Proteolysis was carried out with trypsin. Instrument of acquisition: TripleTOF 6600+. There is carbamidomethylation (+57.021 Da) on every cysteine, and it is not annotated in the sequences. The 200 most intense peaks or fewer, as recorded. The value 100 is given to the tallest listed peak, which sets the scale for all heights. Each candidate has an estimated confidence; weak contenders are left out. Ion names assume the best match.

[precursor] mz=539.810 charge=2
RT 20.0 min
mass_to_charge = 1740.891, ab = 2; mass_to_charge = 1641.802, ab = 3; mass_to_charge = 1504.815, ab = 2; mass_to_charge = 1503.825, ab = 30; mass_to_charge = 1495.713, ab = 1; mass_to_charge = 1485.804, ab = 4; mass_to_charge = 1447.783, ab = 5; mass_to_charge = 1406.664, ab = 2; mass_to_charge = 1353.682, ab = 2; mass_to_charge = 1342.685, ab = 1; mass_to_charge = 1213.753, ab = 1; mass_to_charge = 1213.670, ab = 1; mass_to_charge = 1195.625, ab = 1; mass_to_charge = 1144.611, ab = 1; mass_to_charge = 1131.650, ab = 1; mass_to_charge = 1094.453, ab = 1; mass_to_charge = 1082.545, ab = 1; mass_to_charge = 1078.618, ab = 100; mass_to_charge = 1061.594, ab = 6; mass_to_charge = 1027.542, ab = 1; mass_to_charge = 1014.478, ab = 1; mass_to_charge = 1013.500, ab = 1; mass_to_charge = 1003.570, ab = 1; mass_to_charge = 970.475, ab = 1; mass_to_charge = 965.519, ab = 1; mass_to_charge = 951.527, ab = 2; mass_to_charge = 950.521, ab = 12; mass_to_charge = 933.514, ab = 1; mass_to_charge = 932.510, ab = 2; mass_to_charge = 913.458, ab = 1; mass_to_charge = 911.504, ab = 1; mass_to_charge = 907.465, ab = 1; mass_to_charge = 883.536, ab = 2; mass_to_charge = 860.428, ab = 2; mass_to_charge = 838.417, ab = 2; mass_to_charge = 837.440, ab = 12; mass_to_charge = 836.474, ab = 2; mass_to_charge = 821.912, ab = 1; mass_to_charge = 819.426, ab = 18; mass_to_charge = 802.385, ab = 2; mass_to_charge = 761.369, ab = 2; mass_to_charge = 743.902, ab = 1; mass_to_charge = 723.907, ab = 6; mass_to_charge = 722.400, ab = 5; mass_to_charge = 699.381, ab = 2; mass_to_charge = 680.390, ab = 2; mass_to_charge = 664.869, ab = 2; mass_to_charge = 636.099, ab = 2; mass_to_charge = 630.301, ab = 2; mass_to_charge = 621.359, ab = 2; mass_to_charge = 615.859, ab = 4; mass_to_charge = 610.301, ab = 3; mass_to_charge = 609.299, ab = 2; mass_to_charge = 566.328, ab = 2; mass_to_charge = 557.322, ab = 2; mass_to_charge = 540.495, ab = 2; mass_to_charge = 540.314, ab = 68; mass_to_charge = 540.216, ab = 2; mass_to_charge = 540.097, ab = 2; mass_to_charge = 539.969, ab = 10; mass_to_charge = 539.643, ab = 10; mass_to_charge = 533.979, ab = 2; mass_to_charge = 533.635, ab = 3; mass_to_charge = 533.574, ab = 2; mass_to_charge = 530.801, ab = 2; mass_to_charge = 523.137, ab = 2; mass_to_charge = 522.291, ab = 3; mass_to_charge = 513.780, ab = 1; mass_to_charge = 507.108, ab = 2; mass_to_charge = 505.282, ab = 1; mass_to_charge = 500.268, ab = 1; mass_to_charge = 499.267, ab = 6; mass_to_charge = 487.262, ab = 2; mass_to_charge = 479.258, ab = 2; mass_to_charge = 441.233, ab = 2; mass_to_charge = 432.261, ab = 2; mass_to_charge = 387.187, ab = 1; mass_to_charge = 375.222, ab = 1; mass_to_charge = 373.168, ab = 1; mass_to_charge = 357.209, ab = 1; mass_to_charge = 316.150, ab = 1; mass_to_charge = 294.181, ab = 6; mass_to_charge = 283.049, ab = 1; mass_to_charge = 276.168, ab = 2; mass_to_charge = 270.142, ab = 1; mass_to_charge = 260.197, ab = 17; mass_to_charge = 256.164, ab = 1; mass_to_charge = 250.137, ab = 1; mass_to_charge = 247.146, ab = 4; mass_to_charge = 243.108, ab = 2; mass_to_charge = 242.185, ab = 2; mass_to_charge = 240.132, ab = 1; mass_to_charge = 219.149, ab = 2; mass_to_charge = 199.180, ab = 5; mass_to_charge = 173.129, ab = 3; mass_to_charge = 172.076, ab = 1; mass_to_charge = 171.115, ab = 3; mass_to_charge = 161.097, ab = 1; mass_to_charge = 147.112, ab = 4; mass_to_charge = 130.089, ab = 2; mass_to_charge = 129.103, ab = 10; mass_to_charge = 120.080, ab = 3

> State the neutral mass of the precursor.
The value is 1077.605 Da, the product of (m/z − 1.00728) and 2.

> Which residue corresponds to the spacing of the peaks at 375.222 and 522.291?
Delta = 147.069; match: phenylalanine (F) (residue mass 147.068).

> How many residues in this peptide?
9 residues long.

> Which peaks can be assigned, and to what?
147.112 = y1; 260.197 = y2; 375.222 = y3; 522.291 = y4; 621.359 = y5; 722.400 = y6; 837.440 = y7; 950.521 = y8; 242.185 = b2; 357.209 = b3; 557.322 = b5; 819.426 = b7; 932.510 = b8; 129.103 = y1-H2O; 441.233 = b4-NH3; 802.385 = b7-NH3; 530.801 = precursor-H2O++; 1078.618 = precursor; 316.150 = DTV internal; 120.080 = imm(F); 933.514 = b8 isotope; 951.527 = y8 isotope

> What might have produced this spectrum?
KLDTVFDLK
Match probability: 0.99

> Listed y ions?
y1, y2, y3, y4, y5, y6, y7 and y8.

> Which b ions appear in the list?
b2, b3, b5, b7 and b8.

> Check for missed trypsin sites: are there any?
missed=1; after K1.